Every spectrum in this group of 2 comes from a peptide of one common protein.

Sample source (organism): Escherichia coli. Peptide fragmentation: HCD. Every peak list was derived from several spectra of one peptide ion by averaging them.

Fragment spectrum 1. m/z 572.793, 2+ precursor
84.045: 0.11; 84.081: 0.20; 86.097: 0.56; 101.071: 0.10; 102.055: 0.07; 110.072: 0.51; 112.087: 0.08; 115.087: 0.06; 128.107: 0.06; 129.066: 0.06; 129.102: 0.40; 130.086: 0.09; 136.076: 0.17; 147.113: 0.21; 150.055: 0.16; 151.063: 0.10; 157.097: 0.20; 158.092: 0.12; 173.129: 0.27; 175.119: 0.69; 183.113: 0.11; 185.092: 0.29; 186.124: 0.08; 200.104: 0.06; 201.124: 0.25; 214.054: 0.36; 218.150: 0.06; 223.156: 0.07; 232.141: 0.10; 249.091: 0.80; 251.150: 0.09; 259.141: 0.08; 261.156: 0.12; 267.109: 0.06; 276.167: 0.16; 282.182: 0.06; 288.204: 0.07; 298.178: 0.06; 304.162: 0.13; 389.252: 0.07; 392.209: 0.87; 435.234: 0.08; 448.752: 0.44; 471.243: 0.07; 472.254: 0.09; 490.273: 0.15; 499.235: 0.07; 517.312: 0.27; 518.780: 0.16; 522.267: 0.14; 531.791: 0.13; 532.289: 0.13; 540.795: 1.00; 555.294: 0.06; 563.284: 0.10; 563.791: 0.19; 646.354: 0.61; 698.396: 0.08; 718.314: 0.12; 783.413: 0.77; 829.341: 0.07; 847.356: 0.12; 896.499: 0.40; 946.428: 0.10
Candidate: TM(+15.99)IHEQITR
Match probability: 99%
Not ruled out: none
Annotated peaks: y1 at 175.119, y2 at 276.167, y3 at 389.252, y4 at 517.312, y5 at 646.354, y6 at 783.413, y6²⁺ at 392.209, y7 at 896.499, y7²⁺ at 448.752, y8²⁺ at 522.267, b2 at 249.091, b4 at 499.235, y1-NH3 at 158.092, y2-NH3 at 259.141, y8-CH4SO²⁺ at 490.273, b2-CH4SO at 185.092, b3-CH4SO at 298.178, b4-CH4SO at 435.234, a4 at 471.243, precursor-CH4SO²⁺ at 540.795, precursor-H2O²⁺ at 563.791, int IH-CO at 223.156, int IH at 251.150, int HE at 267.109, Imm-E-H2O at 84.045, Imm-L/I at 86.097, Imm-Q at 101.071, Imm-E at 102.055, Imm-H at 110.072, Imm-R-NH3 at 112.087

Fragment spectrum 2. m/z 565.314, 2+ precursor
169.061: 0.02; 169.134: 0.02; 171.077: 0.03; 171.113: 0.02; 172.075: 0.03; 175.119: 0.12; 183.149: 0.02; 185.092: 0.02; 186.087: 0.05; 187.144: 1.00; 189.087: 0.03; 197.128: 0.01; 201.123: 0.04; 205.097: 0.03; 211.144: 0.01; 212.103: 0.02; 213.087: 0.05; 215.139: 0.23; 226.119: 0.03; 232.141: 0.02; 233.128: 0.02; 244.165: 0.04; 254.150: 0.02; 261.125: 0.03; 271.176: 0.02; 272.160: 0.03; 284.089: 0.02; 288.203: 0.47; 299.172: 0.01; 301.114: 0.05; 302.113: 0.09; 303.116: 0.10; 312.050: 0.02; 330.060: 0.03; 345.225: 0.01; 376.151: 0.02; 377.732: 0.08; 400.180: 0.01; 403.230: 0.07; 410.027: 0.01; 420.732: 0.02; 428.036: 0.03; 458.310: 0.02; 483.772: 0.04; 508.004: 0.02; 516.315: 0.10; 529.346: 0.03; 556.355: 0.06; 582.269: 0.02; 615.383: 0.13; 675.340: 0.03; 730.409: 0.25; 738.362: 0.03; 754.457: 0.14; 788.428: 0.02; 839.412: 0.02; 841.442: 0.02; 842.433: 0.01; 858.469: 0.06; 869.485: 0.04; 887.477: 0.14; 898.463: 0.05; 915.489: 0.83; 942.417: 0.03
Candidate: TLGQDVIDIR
Match probability: 99%
Not ruled out: none
Annotated peaks: y1 at 175.119, y2 at 288.203, y3 at 403.230, y4 at 516.315, y5 at 615.383, y6 at 730.409, y7 at 858.469, y8 at 915.489, b2 at 215.139, b3 at 272.160, b8 at 842.433, y2-NH3 at 271.176, y7-NH3 at 841.442, y7-H2O²⁺ at 420.732, y8-NH3 at 898.463, b2-H2O at 197.128, b3-H2O at 254.150, a2 at 187.144, a3 at 244.165, int LG at 171.113, int GQ at 186.087, int LGQ at 299.172, int GQD at 301.114, int GQDV at 400.180

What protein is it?
Citrate synthase (gltA, P0ABH7).

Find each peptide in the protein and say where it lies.
TLGQDVIDIR (24-33), TMIHEQITR (112-120).

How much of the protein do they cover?
19 of 427 residues covered (4%).